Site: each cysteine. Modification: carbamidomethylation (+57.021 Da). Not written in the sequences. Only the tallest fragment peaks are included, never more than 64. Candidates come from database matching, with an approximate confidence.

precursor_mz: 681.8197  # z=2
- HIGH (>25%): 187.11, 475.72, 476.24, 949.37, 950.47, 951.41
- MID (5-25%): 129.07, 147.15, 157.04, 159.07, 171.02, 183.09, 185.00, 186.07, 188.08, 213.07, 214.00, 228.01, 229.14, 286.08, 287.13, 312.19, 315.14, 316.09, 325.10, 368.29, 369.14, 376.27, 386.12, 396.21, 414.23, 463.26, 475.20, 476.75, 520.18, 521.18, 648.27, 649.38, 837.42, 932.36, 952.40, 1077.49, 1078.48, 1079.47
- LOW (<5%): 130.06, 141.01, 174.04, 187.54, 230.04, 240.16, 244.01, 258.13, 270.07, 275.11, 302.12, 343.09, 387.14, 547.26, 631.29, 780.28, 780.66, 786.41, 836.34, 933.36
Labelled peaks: 147.15 -> y1; 275.11 -> y3; 376.27 -> y4; 463.26 -> y5; 520.18 -> y6; 648.27 -> y7; 949.37 -> y10; 475.72 -> y10^2+; 1077.49 -> y12; 187.11 -> b2; 286.08 -> b3; 343.09 -> b4; 414.23 -> b5; 129.07 -> y1-H2O; 631.29 -> y7-NH3; 932.36 -> y10-NH3; 325.10 -> b4-H2O; 396.21 -> b5-H2O; 159.07 -> a2; 315.14 -> a4; 386.12 -> a5; 933.36 -> y10-NH3 13C
Proposed sequence: GEVGAPGM[Oxidation]QGSTGAK
Posterior probability: 95%
Modified residues: oxidation on M8; Explained intensity: 38%; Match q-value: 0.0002; Protein match: Pulmonary surfactant-associated protein D (Sftpd, P50404); Location: 144-158; Organism: Mus musculus; Neutral mass: 1361.625 Da; Order not fixed by the main ion series: G1-E2, P6-M8, G13-A14

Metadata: The sample originates from Mus musculus. The proteins had been digested by trypsin. Fragment m/z values are accurate only to about 0.5.